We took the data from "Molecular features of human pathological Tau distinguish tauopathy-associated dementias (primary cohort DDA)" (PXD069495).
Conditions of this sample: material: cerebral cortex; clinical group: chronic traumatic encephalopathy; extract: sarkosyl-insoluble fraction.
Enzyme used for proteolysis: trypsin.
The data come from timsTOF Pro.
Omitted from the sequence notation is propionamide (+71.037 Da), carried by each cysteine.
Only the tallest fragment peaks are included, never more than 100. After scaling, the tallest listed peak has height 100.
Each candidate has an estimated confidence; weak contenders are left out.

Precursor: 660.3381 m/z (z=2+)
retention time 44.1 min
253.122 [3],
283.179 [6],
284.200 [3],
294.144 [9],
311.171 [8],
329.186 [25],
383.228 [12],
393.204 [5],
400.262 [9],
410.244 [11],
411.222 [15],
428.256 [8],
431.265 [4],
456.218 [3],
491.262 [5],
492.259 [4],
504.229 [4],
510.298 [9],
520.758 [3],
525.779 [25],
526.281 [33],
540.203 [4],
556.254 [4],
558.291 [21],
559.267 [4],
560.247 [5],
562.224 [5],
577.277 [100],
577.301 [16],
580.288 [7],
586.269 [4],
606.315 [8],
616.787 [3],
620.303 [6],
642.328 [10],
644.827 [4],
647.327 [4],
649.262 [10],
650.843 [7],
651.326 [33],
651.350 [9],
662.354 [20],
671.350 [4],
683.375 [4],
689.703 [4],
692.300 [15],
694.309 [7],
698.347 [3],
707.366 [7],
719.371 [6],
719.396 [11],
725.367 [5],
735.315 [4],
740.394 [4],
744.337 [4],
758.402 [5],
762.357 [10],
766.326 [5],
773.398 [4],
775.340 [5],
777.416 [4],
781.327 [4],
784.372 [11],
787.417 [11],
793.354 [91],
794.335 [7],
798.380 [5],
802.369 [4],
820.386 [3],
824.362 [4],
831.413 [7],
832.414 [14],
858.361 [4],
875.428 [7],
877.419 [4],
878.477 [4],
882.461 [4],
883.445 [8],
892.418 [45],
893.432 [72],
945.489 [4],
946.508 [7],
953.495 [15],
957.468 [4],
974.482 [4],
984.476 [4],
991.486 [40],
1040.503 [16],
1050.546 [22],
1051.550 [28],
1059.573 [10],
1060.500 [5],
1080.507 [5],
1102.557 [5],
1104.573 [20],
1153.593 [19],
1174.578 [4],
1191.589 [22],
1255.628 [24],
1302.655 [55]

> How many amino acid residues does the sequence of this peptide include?
12 amino acid residues.

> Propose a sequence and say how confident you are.
#1 QSLVVTDPSSMR (prob. 99%)

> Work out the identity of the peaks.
{"b3-H2O": 311.171, "b3": 329.186, "b4-H2O": 410.244, "b4-NH3": 411.222, "b4": 428.256, "b5-NH3": 510.298, "y5-H2O": 559.267, "y5-NH3": 560.247, "y5": 577.277, "p-H2O++": 651.326, "y6": 692.300, "y7-H2O": 775.340, "y7": 793.354, "y8": 892.418, "y9": 991.486, "y10": 1104.573, "y11-NH3": 1174.578, "y11": 1191.589}

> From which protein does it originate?
Isoform 2 of Voltage-dependent R-type calcium channel subunit alpha-1E (CACNA1E, Q15878-2), residues 1945 to 1956.

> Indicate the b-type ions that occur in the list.
b3 and b4.

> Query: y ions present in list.
y5, y6, y7, y8, y9, y10 and y11.

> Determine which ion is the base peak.
The ion y5 gives the peak at m/z 577.277; it corresponds to the last 5 residues (PSSMR), charge 1+.